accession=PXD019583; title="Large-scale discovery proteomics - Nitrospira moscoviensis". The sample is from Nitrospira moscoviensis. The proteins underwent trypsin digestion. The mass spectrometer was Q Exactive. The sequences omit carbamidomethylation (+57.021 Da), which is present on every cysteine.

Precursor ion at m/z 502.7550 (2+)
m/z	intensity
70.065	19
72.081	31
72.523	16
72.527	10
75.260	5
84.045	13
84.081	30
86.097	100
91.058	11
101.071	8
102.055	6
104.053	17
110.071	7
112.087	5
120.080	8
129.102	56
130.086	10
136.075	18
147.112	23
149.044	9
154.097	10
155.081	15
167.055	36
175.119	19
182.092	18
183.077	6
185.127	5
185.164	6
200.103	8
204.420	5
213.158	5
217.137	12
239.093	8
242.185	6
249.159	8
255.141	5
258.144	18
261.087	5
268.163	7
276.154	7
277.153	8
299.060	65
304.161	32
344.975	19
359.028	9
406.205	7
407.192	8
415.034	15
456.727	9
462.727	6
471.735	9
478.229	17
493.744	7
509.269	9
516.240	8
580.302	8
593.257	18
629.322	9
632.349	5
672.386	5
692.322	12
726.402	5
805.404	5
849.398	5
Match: QAIVDAMEK
P(correct): 99%
Modified residues: none
Formula: C42H73N11O15S
Theoretical neutral mass: 1003.5008 Da
Share of listed intensity explained: 48%
Cleavages seen: 7 of 8
Stretches of unproven order: Q1-A2
Assigned peaks: 72.081 is Imm-V, 84.045 is Imm-E-H2O, 84.081 is Imm-K-NH3, 86.097 is Imm-L/I, 101.071 is a1, 102.055 is Imm-E, 104.053 is Imm-M, 129.102 is y1-H2O, 130.086 is y1-NH3, 147.112 is y1, 182.092 is b2-H2O, 183.077 is b2-NH3, 200.103 is b2, 258.144 is y2-H2O, 276.154 is y2, 407.192 is y3, 478.229 is y4, 493.744 is parent-H2O^2, 509.269 is b5-H2O, 580.302 is b6-H2O, 593.257 is y5, 692.322 is y6, 805.404 is y7